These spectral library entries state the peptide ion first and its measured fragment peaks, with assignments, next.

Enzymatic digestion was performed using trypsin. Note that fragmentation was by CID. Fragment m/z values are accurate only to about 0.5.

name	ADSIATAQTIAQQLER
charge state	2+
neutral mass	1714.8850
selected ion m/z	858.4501
#mass/charge,Rel. Int. [%],label
304.17,7,y2
417.39,10,y3
452.20,7,
527.75,8,
545.32,16,y4
612.28,14,b7-H2O
630.15,9,y11++ or b7
656.47,9,y5-NH3 or y12-H2O++
670.39,7,
673.41,35,y5
674.48,12,y5 M+1
723.15,9,
727.64,13,
740.54,8,b8-H2O
744.48,100,y6
745.58,11,y6 M+1
755.44,11,
758.37,14,b8
767.01,9,
775.51,8,
785.43,7,
809.76,8,
813.77,8,
814.55,13,
822.70,7,
823.58,7,
824.82,7,
827.43,8,
830.67,9,
836.70,12,
837.67,10,
839.55,15,y7-H2O
840.64,99,y7-NH3
841.63,19,y7-NH3 M+1
844.77,8,
847.19,7,
878.85,8,
936.59,13,
945.00,7,
954.63,26,b10-H2O
955.53,9,
958.60,32,y8
972.47,11,b10
1025.66,8,b11-H2O
1026.66,7,
1043.51,20,b11
1046.98,8,
1068.75,8,y9-H2O
1069.58,9,y9-NH3
1086.74,38,y9
1087.79,13,y9 M+1
1120.65,7,
1154.61,10,b12-NH3
1155.81,7,
1157.81,25,y10
1158.86,9,y10 M+1
1171.74,7,b12
1196.23,7,
1240.98,12,
1258.77,16,y11
1311.78,7,y12-H2O
1329.86,12,y12
1412.90,23,b14
1541.96,12,b15
How sure: very strong, 99%

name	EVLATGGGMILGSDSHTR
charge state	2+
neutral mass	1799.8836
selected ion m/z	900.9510
#mass/charge,Rel. Int. [%],label
381.30,2,
420.63,2,
422.25,2,
461.56,2,
482.34,2,y4-H2O
496.18,4,b5-H2O
499.35,5,
500.27,9,y4
501.30,2,y4 M+1
548.52,3,
572.67,2,
610.27,2,b7-H2O
667.18,3,
695.28,6,
702.44,9,y6
721.57,3,
730.45,12,y15++
741.58,2,
759.37,29,y7
760.45,10,y7 M+1
778.21,3,
787.23,9,y16++
798.39,10,b9-H2O
816.55,4,b9
846.96,2,
858.41,2,
864.70,2,
870.71,3,
872.47,25,y8
873.65,9,y8 M+1
878.45,2,
882.37,8,
882.98,19,
883.59,32,
884.63,3,
892.27,100,parent-H2O++
911.42,8,b10-H2O
912.22,2,b10-H2O M+1
929.86,2,
980.58,3,
985.40,11,y9
986.73,5,
1024.47,8,b11-H2O
1025.55,2,b11-H2O M+1
1042.55,6,b11
1081.57,2,b12-H2O
1099.36,5,
1116.67,3,y10
1173.72,2,y11
1227.53,2,
1230.66,11,y12
1231.80,4,y12 M+1
1287.77,5,y13
1288.85,7,
1301.60,5,b14
1352.79,3,
1358.76,2,
1388.99,3,
1389.74,4,
1456.83,3,
1459.51,2,
1461.61,3,
1526.07,2,
1626.75,2,b17
How sure: very strong, 99%

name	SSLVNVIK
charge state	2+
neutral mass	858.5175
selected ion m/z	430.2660
#mass/charge,Rel. Int. [%],label
147.13,8,y1 or a2
175.08,12,b2
201.21,5,
209.07,7,
260.32,4,
270.19,8,b3-H2O
288.12,7,b3
299.22,2,
314.76,5,
315.90,4,
317.07,9,
319.00,16,
320.01,6,
320.99,18,
327.29,2,
339.36,3,
341.11,19,
342.10,57,
343.24,13,
347.66,2,
348.49,4,
359.24,8,y3
363.34,4,
364.23,3,
375.89,2,
385.19,4,
386.66,4,
387.41,6,
394.48,3,
395.18,3,
402.31,4,
403.33,3,
412.12,12,
413.24,15,
415.34,3,
416.45,4,
418.31,18,
421.13,100,parent-H2O++
422.03,20,
424.11,19,
424.84,3,
444.66,3,
473.35,13,y4
500.99,11,
530.36,4,
533.44,4,
543.36,4,
545.37,3,
559.51,3,
572.44,41,y5
600.70,5,
614.52,2,
632.36,10,
633.48,3,
636.00,3,
656.39,6,
658.46,6,
685.52,68,y6
686.41,10,y6 M+1
695.43,3,b7-H2O
696.46,8,b7-NH3
713.57,8,b7
745.36,4,
772.49,4,y7
How sure: very strong, 99%

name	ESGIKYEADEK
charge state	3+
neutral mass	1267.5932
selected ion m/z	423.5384
#mass/charge,Rel. Int. [%],label
130.01,1,
136.16,1,
199.16,2,b2-H2O
231.69,2,y4++
237.22,2,
276.28,5,y2
287.10,1,
293.27,3,
296.26,2,y5++
316.80,6,
330.69,5,
341.17,11,
342.39,2,
345.53,1,
351.89,10,y9+++
369.18,26,
370.21,2,
377.74,5,y6++
381.10,3,
386.88,1,
387.79,1,
388.51,1,
391.32,7,y3
395.26,25,b7-H2O++
395.89,5,
403.38,1,
405.30,8,
406.34,3,
411.72,22,
412.51,4,
413.68,5,
414.53,9,
417.53,2,
430.79,5,
432.96,10,y7-H2O++
441.90,100,y7++
462.27,29,y4
463.35,4,y4 M+1
488.30,1,
492.51,1,
497.48,5,
498.48,1,
526.84,10,y9++
527.46,2,
589.40,5,
590.47,2,
591.36,8,y5
592.45,1,y5 M+1
607.27,2,
608.55,3,
609.61,2,
660.44,4,b6-H2O
679.71,3,
680.62,2,
702.56,8,
703.62,5,
704.74,2,
754.38,2,
789.48,3,b7-H2O
How sure: very strong, 99%